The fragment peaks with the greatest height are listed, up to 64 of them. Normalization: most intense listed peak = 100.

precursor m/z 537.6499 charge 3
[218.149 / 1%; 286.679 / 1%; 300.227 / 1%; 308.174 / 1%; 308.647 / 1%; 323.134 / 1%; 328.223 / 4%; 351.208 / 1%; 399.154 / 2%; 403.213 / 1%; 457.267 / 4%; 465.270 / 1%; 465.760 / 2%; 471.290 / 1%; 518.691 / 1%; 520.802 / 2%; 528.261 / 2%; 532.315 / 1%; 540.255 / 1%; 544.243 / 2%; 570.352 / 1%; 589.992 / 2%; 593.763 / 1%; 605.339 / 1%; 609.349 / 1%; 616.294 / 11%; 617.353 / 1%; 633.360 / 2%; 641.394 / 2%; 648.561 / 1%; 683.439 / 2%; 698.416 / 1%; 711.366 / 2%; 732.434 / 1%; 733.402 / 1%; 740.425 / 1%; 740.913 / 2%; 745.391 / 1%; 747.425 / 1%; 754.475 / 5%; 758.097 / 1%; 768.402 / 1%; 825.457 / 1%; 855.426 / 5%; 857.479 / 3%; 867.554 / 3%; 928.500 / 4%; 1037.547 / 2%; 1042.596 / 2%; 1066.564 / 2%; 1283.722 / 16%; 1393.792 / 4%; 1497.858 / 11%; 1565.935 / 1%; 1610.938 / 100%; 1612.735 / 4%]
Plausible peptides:
#1 IK[hydroxyisobutyryl]EIIALKPEGDAK	fairly confident
Modified residues: hydroxyisobutyrylation on K2
Chemical formula: C73H127N17O23
Theoretical neutral mass: 1609.9291 Da
From protein: Nesprin-2 (Syne2, Q6ZWQ0)
Protein's organism: Mus musculus
Residues whose order the peaks leave open: P9-D12, A13-K14
Interpreted peaks: 1610.938 [prec]; 1283.722 [y_12]; 1497.858 [y_13]; 616.294 [y_6]; 754.475 [b_6]; 928.500 [y_9]; 328.223 [b_2]; 457.267 [b_3]; 1393.792 [b_12]; 867.554 [b_7]; 857.479 [y_8]; 683.439 [b_5]; 399.154 [int(PEGD)]; 633.360 [y_12-H2O++]; 740.913 [y_13-NH3++]; 570.352 [b_4]; 740.425 [y_13-H2O++]; 308.647 [y_6++]; 300.227 [a_2]; 218.149 [y_2]

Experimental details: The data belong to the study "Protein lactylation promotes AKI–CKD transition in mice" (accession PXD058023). Source species: Mus musculus. Experimental condition: material: kidney. Digestion protease: trypsin. The instrument was timsTOF Pro. Peaks come from MaxQuant's processed lists, in which most multiply charged fragments are given as 1+.